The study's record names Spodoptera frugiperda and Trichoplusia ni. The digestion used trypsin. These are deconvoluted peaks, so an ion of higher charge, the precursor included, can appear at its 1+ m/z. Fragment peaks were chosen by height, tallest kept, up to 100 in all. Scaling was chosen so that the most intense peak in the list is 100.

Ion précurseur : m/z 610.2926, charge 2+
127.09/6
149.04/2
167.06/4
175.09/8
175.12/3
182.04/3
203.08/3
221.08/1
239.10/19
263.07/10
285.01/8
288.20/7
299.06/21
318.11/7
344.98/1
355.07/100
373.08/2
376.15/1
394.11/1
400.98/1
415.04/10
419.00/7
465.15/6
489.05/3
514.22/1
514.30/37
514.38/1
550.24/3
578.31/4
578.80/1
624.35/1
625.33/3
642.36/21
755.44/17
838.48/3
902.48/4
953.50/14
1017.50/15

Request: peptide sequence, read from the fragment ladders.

The neutral mass of the precursor (m/z 610.2926, 2+) is 1218.571 Da.

Reading from the C-terminal end, the y series starts at water plus a proton (19.018):
y1 175.12: +156.10 = R
y2 288.20: +113.08 = L/I
y4 514.30: +226.10 = maybe E + P; order not shown
y5 642.36: +128.06 = Q
y6 755.44: +113.08 = L/I
y7 902.48: +147.04 = M(+15.99)
y8 1017.50: +115.02 = D
What remains between the final y ion and the whole peptide (MH+)? 202.08 = maybe A + M, or D + S, or T + T; order not shown

Take a proton (1.007) as the start and read the b series from the N-terminus:
b2 203.08: +202.07 = maybe A + M, or D + S; order not shown
b3 318.11: +115.03 = D
b4 465.15: +147.04 = M(+15.99)

Result: (202.07 Da)DM(ox)LQ(226.10 Da)LR, incomplete where a mass is shown. L is written for L/I.

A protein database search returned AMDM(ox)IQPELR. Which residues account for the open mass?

- AM: calculated 202.078, observed 202.07
- PE: calculated 226.095, observed 226.10
Whole peptide: calculated 1218.574 Da, measured 1218.571.

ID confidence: 99%
Ion assignments: {"y(1)": 175.12, "y(2)": 288.20, "y(4)": 514.30, "y(5)": 642.36, "y(6)": 755.44, "y(7)": 902.48, "y(8)": 1017.50, "b(2)": 203.08, "b(3)": 318.11, "b(4)": 465.15, "y(5)-H2O": 624.35, "y(5)-NH3": 625.33, "y(7)-CH4SO": 838.48, "y(8)-CH4SO": 953.50, "a(2)": 175.09, "int. DM(ox)I": 376.15, "int. MDM(ox)": 394.11}